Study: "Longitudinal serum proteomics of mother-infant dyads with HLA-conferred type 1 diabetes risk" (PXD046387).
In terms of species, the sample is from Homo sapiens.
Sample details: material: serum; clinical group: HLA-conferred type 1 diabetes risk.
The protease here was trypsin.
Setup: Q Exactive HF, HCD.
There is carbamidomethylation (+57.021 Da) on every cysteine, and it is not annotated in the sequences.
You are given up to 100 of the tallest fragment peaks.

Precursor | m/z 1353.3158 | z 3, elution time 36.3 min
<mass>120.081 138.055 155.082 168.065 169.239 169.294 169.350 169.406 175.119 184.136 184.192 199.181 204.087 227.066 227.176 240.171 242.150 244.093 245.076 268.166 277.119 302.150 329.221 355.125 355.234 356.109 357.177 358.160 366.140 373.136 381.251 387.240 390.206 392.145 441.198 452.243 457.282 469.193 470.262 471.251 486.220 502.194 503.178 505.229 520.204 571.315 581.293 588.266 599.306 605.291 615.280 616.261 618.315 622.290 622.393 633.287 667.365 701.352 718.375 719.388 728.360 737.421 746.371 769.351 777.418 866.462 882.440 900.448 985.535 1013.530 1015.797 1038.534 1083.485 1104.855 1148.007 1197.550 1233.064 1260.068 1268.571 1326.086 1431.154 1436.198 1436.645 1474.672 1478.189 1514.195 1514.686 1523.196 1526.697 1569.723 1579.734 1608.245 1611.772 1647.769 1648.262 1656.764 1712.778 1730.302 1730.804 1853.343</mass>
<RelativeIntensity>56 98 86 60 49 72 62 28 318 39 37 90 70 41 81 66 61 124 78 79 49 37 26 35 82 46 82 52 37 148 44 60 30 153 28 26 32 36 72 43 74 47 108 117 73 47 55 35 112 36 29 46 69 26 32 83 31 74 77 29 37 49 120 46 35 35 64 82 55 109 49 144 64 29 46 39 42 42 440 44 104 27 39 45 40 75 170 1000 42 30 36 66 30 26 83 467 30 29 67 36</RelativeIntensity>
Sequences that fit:
#1 LLQDEFPGIPSPLDAAVECHRGECQAEGVLFFQGDR	0.99
Modified residues: only the fixed ones
Calculated mass: 4056.9098 Da
Share of listed intensity explained: 72%
Bonds covered: 23 of 35
Precursor neutral mass: 4056.926 Da
Explained peaks:
ion	m/z
y27^2	1523.196
y30^2	1656.764
y22^2	1268.571
y1	175.119
y27-17^2	1514.686
internal DEF	392.145
internal QDE	373.136
y9	1038.534
internal QD	244.093
b6	746.371
b5	599.306
b9	1013.530
y25^2	1431.154
a2	199.181
internal PG	155.082
y30-17^2	1648.262
internal LQD	357.177
b8	900.448
b3	355.234
b2	227.176
internal PGI	268.166
internal DE	245.076
a6	718.375
y27-18^2	1514.195
internal LQDE	486.220
internal QDEF	520.204
b4	470.262
y31^2 13C	1730.804
y29^2	1608.245
y7	882.440
y18^2	1083.485
internal LQ	242.150
Imm-F	120.081
a9	985.535
b5-18	581.293
internal EF	277.119
y6	769.351
y19^2	1148.007
y26^2	1474.672
y23^2	1326.086
y13	1526.697
y21^2	1233.064
y22-17^2	1260.068
internal DE-18	227.066
y20^2	1197.550
internal FPG	302.150
b6-18	728.360
y28^2	1579.734
internal QDE-18	355.125
y15	1712.778
y31^2	1730.302
b4-18	452.243
y5	622.290
y30-18^2	1647.769